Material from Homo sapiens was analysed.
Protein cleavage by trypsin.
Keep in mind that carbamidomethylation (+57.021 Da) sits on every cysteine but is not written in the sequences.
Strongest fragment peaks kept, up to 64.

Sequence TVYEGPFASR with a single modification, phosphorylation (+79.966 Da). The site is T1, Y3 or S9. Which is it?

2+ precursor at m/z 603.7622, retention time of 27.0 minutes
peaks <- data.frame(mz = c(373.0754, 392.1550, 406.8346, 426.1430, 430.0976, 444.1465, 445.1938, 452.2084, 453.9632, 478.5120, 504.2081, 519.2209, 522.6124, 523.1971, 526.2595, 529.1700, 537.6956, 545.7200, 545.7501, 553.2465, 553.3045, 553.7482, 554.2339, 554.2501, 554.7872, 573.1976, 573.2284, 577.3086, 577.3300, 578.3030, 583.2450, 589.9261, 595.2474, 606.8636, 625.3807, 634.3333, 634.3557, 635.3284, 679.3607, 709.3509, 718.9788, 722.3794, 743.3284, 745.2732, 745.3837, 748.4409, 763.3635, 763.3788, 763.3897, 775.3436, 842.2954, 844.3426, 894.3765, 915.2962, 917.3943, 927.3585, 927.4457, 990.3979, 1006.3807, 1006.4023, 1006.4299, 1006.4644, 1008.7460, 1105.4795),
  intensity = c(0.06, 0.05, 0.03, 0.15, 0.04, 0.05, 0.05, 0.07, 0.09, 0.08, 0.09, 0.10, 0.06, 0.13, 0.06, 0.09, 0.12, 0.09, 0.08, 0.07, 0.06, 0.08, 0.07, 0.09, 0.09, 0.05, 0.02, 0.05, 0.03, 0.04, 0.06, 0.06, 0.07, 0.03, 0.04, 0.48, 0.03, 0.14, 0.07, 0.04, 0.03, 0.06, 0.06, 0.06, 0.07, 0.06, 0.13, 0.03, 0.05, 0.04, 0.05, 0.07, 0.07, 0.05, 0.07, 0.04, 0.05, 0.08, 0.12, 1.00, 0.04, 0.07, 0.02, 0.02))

When tested against y9++ at 553.2465, y8+ at 1006.4023 and y9+ at 1105.4795, the placement at Y3 holds and the placement at T1 does not. What is seen for b3+ at 444.1465, y5+ at 577.3086 and y6+ at 634.3333 fits Y3 and does not fit S9. The modified site is Y3, giving TVY[Phospho]EGPFASR.

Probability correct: 99%
Peak annotations:
577.3086  y5+
634.3333  y6+
763.3788  y7+
1006.4023  y8+
1105.4795  y9+
553.2465  y9++
444.1465  b3+
573.1976  b4+
426.1430  b3-H2O+
927.3585  b8-H2O+
595.2474  prec-NH3++
529.1700  internal-VY[Phospho]EG
553.7482  y9++ M+1
554.2501  y9++ M+2